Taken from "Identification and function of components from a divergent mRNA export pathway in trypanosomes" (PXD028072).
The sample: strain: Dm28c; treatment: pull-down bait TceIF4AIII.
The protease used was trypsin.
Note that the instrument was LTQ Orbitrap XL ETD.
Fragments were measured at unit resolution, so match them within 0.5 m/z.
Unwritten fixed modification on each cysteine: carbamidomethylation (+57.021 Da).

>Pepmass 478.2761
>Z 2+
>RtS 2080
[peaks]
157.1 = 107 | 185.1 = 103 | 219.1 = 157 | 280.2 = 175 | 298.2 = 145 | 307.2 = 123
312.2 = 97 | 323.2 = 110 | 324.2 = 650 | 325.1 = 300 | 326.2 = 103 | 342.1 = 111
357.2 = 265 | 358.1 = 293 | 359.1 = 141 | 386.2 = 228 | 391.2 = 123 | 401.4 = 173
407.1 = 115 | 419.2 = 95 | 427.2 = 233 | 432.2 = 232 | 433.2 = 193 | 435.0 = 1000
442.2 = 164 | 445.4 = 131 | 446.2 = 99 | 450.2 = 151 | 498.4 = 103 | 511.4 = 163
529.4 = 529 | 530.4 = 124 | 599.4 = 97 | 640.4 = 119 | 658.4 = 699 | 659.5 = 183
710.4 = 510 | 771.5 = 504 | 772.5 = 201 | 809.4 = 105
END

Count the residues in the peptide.
9 amino acid residues.

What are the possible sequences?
{"SPLEATPLK": "99%"}

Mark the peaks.
a(2)+: 157.1
b(2)+: 185.1
b(3)-H2O+: 280.2
b(3)+: 298.2
y(3)+: 357.2
y(7)++: 386.2
b(4)+: 427.2
y(8)++: 435.0
b(5)+: 498.4
y(5)-H2O+: 511.4
y(5)+: 529.4
y(5)+ 13C: 530.4
b(6)+: 599.4
y(6)-H2O+: 640.4
y(6)+: 658.4
y(6)+ 13C: 659.5
y(7)+: 771.5
y(7)+ 13C: 772.5
b(8)+: 809.4